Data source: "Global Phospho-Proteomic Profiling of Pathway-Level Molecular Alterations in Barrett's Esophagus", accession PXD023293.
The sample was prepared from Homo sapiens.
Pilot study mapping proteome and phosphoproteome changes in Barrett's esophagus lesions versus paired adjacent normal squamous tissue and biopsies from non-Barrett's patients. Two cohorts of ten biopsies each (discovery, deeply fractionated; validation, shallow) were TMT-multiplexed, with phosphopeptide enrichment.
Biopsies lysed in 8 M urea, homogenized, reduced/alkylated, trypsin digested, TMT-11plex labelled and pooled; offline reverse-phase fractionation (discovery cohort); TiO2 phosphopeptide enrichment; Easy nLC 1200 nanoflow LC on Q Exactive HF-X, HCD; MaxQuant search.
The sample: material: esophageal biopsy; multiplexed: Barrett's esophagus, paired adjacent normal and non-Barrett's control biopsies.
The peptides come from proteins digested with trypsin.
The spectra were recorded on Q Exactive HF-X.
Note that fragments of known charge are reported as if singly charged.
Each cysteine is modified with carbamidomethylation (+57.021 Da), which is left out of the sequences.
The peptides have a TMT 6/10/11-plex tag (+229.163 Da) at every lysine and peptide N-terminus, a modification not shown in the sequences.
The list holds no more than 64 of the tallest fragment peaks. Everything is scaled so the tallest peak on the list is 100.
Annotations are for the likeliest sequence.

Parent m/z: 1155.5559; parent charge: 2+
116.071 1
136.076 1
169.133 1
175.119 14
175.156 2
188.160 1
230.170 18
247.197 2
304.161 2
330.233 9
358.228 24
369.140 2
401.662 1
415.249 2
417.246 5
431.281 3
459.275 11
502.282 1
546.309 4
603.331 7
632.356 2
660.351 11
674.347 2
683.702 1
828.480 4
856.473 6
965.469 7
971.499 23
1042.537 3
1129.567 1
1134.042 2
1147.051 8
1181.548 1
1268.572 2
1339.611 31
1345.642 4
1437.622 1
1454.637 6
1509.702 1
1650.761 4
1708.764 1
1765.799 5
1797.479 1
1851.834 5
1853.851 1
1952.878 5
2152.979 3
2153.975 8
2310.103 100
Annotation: {"y1": 175.12, "y2": 304.16, "y3": 417.25, "y5": 674.35, "y7": 965.47, "y9": 1181.55, "y10": 1268.57, "y11": 1339.61, "y12": 1454.64, "y14": 1650.76, "y17": 1851.83, "y18": 1952.88, "b1": 358.23, "b2": 459.28, "b3": 546.31, "b4": 603.33, "b5": 660.35, "b7": 856.47, "b8": 971.50, "b9": 1042.54, "b10": 1129.57, "b12": 1345.64, "y12-NH3": 1437.62, "a1": 330.23, "a2": 431.28, "a5": 632.36, "a7": 828.48, "precursor-NH3++": 1147.05, "precursor": 2310.10, "imm Y": 136.08, "tag ion": 230.17}
Call: QTSGGPVDASSEYQQELER
Confidence: very high, 99%
Theoretical neutral mass: 2309.0974 Da | Precursor error: -0.1 ppm | Share of listed intensity explained: 90% | Bonds covered: 14 of 18 | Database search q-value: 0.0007 | Protein match: ATP synthase peripheral stalk subunit F6, mitochondrial (ATP5PF, P18859) | Position in protein: 55-73 | Protein's organism: Homo sapiens | Order taken from the database: P6-V7, S11-E12, Y13-Q14, Q15-E16